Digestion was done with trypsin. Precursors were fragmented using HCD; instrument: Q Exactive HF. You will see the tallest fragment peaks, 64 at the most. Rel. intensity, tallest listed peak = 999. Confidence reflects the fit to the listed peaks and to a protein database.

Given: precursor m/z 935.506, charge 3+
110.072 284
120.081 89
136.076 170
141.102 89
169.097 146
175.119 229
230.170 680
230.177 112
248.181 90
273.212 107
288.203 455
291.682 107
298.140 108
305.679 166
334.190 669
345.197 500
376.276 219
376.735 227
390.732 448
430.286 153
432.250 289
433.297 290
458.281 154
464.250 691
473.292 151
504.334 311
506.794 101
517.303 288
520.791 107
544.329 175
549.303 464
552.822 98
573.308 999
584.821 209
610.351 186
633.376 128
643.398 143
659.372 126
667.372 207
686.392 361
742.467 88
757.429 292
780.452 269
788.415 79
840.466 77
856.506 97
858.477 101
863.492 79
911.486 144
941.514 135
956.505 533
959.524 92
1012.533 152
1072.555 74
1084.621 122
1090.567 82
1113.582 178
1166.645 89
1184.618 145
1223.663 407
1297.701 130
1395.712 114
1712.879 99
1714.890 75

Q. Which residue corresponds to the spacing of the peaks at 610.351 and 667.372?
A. Observed difference: 57.021. Matching residue: glycine (G). Residue mass: 57.021.

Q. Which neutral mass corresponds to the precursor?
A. Taking the proton mass 1.00728 off the m/z and then multiplying by 3 gives 2803.496 Da.

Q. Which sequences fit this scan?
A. [+229.1629]-AATHGLM[+15.9949]LGALQGDGPLPAELEELR
Confidence: probable

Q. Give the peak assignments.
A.
| m/z | ion |
|---|---|
| 175.119 | y1 |
| 288.203 | y2 |
| 659.372 | y5 |
| 788.415 | y6 |
| 956.505 | y8 |
| 1166.645 | y10 |
| 1223.663 | y11 |
| 1395.712 | y13 |
| 473.292 | b3 |
| 610.351 | b4 |
| 305.679 | b4^2+ |
| 667.372 | b5 |
| 334.190 | b5^2+ |
| 780.452 | b6 |
| 390.732 | b6^2+ |
| 464.250 | b7^2+ |
| 520.791 | b8^2+ |
| 549.303 | b9^2+ |
| 584.821 | b10^2+ |
| 863.492 | b7-CH4SO |
| 273.212 | a1 |
| 141.102 | PA-CO internal |
| 169.097 | PA internal |
| 298.140 | PAE internal |
| 110.072 | immonium H |
| 230.170 | tag ion |

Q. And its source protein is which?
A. RUS family member 1 (RUSF1, Q96GQ5), residues 381 to 405.

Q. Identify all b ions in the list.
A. b3, b4, b5, b6, b7, b8, b9 and b10.

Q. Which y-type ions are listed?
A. y1, y2, y5, y6, y8, y10, y11 and y13.

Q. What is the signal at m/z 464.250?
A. The annotation at m/z 464.250 is b7^2+, which stands for the first 7 residues (AATHGLM), charge 2+.